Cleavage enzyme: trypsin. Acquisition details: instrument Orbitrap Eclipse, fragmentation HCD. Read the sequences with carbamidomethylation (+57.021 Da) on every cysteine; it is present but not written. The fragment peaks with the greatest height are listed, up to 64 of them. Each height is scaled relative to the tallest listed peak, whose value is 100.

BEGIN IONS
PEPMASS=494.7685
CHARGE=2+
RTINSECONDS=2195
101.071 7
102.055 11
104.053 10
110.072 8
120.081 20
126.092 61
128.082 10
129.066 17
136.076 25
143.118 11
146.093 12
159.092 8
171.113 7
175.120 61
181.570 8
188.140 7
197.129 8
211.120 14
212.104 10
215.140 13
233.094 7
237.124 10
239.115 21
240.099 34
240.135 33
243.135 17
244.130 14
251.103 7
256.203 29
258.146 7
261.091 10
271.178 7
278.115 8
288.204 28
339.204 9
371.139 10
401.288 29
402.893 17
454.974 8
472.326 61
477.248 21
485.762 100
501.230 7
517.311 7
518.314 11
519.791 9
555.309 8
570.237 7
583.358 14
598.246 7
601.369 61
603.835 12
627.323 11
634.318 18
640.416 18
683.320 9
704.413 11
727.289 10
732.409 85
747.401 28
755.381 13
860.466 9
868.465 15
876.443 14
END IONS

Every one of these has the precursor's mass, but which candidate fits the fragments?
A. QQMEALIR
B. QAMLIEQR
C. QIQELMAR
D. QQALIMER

A fits best. Compare the matched b and y ions: 7 for A, 2 for B, 2 for C and 3 for D.

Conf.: 99%
Fragment matches:
  101.071 a1
  102.055 imm(E)
  104.053 imm(M)
  175.120 y1
  233.094 internal-ME-CO
  239.115 b2-H2O
  240.099 b2-NH3
  261.091 internal-ME
  271.178 y2-NH3
  288.204 y2
  371.139 b3-NH3
  401.288 y3
  472.326 y4
  485.762 prec-H2O²⁺
  570.237 b5-H2O
  583.358 y5-H2O
  601.369 y5
  683.320 b6-H2O
  732.409 y6
  860.466 y7